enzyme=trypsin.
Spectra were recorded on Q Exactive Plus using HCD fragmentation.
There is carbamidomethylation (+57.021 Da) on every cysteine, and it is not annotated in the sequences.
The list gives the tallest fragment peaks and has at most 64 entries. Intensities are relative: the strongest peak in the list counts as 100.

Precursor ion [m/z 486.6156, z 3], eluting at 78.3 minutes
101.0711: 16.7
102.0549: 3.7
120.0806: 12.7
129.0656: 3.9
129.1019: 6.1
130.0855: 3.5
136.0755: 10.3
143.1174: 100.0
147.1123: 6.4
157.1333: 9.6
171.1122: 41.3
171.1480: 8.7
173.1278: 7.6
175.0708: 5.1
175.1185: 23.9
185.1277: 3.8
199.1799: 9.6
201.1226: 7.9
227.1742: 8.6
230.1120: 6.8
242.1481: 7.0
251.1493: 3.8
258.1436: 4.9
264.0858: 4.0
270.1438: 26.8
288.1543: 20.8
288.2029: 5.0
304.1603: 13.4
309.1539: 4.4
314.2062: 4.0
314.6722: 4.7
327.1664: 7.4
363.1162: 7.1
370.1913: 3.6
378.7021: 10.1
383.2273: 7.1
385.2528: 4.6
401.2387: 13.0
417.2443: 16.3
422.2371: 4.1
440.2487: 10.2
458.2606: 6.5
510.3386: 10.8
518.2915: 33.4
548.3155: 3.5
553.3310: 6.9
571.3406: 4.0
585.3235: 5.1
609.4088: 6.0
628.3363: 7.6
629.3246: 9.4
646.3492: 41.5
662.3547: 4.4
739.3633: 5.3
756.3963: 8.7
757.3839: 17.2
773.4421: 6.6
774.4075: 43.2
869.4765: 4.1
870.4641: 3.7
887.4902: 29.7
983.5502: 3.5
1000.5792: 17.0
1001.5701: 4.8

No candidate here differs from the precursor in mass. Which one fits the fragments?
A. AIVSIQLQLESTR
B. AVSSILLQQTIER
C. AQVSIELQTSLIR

Candidate B, AVSSILLQQTIER. Matched b and y ion counts: 2 for A, 12 for B and 4 for C.

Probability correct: 0.99
Identified fragments: 101.0711 imm Q, 102.0549 imm E, 143.1174 a2, 171.1122 b2, 173.1278 internal SI-CO, 175.0708 internal SS, 175.1185 y1, 199.1799 internal IL-CO, 201.1226 internal SI, 227.1742 internal IL, 230.1120 internal QT, 242.1481 internal LQ, 258.1436 b3, 270.1438 internal SSI-H2O, 288.1543 internal SSI, 304.1603 y2, 314.2062 internal SIL, 314.6722 y5-H2O++, 327.1664 b4-H2O, 378.7021 y6-H2O++, 401.2387 internal SSIL, 417.2443 y3, 440.2487 b5-H2O, 458.2606 b5, 518.2915 y4, 553.3310 b6-H2O, 571.3406 b6, 628.3363 y5-H2O, 629.3246 y5-NH3, 646.3492 y5, 756.3963 y6-H2O, 757.3839 y6-NH3, 774.4075 y6, 869.4765 y7-H2O, 870.4641 y7-NH3, 887.4902 y7, 983.5502 y8-NH3, 1000.5792 y8